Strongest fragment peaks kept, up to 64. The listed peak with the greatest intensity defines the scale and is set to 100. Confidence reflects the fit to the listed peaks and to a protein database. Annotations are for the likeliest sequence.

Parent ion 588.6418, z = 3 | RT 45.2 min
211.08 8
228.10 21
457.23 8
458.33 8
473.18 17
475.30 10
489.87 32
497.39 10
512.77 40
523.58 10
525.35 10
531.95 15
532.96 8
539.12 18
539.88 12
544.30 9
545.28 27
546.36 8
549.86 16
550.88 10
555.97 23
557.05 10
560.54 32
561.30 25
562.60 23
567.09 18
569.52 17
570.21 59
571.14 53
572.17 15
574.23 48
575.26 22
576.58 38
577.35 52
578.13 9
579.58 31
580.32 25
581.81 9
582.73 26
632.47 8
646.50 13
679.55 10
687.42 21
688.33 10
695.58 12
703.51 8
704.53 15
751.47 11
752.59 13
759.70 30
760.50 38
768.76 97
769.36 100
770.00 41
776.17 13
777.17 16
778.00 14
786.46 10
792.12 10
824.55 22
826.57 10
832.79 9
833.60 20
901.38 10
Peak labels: 211.08 = b2-NH3, 228.10 = b2, 473.18 = y4, 489.87 = b8++, 574.23 = y5, 575.26 = y5 iso1, 576.58 = y10++, 582.73 = p-H2O+++, 646.50 = b11++, 687.42 = y6, 688.33 = y6 iso1, 704.53 = y12++, 769.36 = y13++, 786.46 = y7, 901.38 = y8
Putative peptide: VQEQQHLDVLTGFHL [confident, 99%]
Modified residues: none
Explained intensity: 28%
Backbone bonds with an ion: 8 of 14
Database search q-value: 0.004
Neutral mass: 1762.904 Da
Specificity: one end was not made by the enzyme

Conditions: Acquisition: CID on Orbitrap Fusion ETD. The fragment scans are low resolution (about ±0.5 m/z). These are synthetic peptides, not a digest.